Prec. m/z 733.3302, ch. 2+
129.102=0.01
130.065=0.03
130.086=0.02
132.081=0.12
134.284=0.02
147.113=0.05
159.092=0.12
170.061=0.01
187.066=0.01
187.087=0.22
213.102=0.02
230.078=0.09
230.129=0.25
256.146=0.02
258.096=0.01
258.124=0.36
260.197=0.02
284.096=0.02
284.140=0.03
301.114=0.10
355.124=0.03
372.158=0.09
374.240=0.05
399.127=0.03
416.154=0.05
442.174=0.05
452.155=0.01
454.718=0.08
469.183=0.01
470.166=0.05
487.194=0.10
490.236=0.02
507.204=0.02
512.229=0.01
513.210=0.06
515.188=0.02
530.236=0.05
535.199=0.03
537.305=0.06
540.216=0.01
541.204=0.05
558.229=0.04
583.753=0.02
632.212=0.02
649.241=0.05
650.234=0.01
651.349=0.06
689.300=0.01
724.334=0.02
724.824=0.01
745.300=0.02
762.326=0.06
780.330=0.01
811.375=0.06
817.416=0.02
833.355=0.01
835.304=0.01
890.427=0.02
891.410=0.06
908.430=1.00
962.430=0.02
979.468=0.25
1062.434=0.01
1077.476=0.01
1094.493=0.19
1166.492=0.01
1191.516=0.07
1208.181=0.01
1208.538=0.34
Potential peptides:
#1 AWNDAPC(+57.02)NYNLK (0.99)
Modifications: carbamidomethylation on C7; Molecular formula: C64H92N18O20S; Theoretical neutral mass: 1464.6456 Da; Precursor error: +0.2 ppm
Labelled peaks: 129.102 y(1)-18 | 130.086 y(1)-17 | 147.113 y(1) | 159.092 immonium W | 230.078 internal ND | 230.129 a(2) | 258.124 b(2) | 260.197 y(2) | 301.114 internal NDA | 374.240 y(3) | 416.154 internal WND | 454.718 y(7)(2+) | 469.183 b(4)-18 | 470.166 b(4)-17 | 487.194 b(4) | 490.236 y(8)(2+) | 530.236 a(5) | 535.199 internal PC(+57.02)NY | 537.305 y(4) | 540.216 b(5)-18 | 541.204 b(5)-17 | 558.229 b(5) | 649.241 internal PC(+57.02)NYN | 651.349 y(5) | 689.300 y(11)-17(2+) | 724.824 p-17(2+) | 762.326 internal PC(+57.02)NYNL | 811.375 y(6) | 891.410 y(7)-17 | 908.430 y(7) | 979.468 y(8) | 1077.476 y(9)-17 | 1094.493 y(9) | 1191.516 y(10)-17 | 1208.538 y(10)

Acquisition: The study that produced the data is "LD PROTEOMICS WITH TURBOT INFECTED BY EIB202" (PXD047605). Sampled organism(s): Scophthalmus maximus. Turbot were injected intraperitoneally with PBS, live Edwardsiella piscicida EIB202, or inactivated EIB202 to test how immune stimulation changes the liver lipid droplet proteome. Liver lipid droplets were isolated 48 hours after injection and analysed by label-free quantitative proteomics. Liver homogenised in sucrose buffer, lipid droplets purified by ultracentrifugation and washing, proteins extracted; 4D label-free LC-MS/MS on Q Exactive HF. Sample details: material: liver lipid droplets; time: 48 hours post-injection; treatment: PBS injection (control). Protease used: trypsin. The peptide ions were fragmented by HCD; the mass spectrometer was Q Exactive HF.